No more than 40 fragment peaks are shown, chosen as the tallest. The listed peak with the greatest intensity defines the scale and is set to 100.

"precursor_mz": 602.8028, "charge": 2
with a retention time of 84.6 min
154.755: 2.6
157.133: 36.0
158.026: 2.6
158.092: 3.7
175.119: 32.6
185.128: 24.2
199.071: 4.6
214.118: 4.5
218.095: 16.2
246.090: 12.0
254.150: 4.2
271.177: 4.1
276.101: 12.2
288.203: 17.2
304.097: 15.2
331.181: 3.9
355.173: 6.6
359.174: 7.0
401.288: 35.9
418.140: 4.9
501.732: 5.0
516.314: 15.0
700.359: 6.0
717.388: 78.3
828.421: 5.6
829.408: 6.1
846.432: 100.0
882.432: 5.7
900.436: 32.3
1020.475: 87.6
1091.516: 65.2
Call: LAC[Propionamide]ENTDLVR, 90%
PTMs: propionamide on C3
Chemical formula: C49H85N15O18S
Calculated monoisotopic mass: 1203.5918 Da
Bond coverage: 5 of 9
Residues the ladder does not order: N5-V9
Annotated peaks: 846.43 -> y7 | 1020.48 -> y8 | 717.39 -> y6 | 1091.52 -> y9 | 157.13 -> a2 | 175.12 -> y1 | 185.13 -> b2 | 218.10 -> int AC[Propionamide]-CO | 304.10 -> int C[Propionamide]E | 276.10 -> int C[Propionamide]E-CO | 246.09 -> int AC[Propionamide] | 359.17 -> b3 | 829.41 -> y7-NH3 | 700.36 -> y6-NH3 | 828.42 -> y7-H2O | 501.73 -> y8-H2O++ | 418.14 -> int C[Propionamide]EN | 331.18 -> a3 | 158.09 -> y1-NH3

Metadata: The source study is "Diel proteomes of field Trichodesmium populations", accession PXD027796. Sample conditions: organism: Trichodesmium; material: colonies of mixed morphology; setting: open ocean surface, subtropical Atlantic; extract: SDS protein extract, tryptic digest. Proteolysis: trypsin. The instrument was Q Exactive HF.